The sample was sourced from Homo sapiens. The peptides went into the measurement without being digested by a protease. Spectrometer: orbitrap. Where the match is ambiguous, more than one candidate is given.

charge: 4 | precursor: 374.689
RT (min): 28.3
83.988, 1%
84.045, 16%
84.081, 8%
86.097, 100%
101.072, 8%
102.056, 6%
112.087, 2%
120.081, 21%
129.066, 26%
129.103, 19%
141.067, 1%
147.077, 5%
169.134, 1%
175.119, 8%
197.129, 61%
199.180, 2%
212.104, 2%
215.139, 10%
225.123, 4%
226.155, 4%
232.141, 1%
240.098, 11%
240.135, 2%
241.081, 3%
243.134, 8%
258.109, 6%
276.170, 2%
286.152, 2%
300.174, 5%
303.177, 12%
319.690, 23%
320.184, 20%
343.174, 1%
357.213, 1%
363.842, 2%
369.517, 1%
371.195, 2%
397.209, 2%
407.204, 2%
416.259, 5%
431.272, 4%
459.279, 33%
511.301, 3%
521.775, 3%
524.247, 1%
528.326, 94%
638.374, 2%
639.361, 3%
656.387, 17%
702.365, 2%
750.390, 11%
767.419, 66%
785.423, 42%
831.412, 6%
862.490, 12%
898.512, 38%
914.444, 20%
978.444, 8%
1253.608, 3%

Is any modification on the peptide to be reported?
Yes, as follows: oxidation on M5.

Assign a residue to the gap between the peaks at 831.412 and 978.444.
The gap equals 147.032 and corresponds to methionine (M) with oxidation, which has a residue mass of 147.035.

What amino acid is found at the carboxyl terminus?
R, that is, arginine.

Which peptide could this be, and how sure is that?
EIFKM(ox)EQDARGR (98%)

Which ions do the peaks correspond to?
84.045: immonium E-H2O | 84.081: immonium K-NH3 | 86.097: immonium L/I | 101.072: immonium Q | 102.056: a1 | 112.087: immonium R-NH3 | 120.081: immonium F | 175.119: y1 | 215.139: a2 | 225.123: b2-H2O | 232.141: y2 | 243.134: b2 | 343.174: y6-NH3++ | 369.517: y9+++ | 407.204: y7-H2O++ | 459.279: y4 | 702.365: y6 | 831.412: y7 | 914.444: y8-CH4SO | 978.444: y8 | 1253.608: y10